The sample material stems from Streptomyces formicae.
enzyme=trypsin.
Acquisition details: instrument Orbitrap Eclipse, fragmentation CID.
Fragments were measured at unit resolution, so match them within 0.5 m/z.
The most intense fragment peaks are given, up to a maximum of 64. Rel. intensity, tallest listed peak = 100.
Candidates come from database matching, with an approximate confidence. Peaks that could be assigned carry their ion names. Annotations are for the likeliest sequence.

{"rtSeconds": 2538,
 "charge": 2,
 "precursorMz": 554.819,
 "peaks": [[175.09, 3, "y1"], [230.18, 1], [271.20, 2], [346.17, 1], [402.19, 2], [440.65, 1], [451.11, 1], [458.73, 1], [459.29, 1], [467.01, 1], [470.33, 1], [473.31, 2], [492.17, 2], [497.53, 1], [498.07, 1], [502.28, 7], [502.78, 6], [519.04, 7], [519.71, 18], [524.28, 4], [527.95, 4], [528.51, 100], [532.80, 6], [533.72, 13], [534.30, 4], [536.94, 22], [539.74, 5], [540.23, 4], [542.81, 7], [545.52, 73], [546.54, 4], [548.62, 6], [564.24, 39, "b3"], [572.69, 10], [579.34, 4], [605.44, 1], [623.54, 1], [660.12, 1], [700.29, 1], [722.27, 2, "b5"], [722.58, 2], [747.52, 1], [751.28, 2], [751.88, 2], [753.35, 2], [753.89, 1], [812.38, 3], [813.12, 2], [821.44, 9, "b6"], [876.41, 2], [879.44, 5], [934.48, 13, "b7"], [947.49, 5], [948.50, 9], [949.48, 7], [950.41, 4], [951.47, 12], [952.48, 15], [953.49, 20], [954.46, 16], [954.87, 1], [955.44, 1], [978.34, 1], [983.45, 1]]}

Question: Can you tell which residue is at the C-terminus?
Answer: Arginine [R].

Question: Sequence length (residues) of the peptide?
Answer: 8 residues in total.

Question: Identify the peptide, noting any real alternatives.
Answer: (tmtpro)-GSDGTVLR
Confidence: confident, 99%
Close rivals: none in contention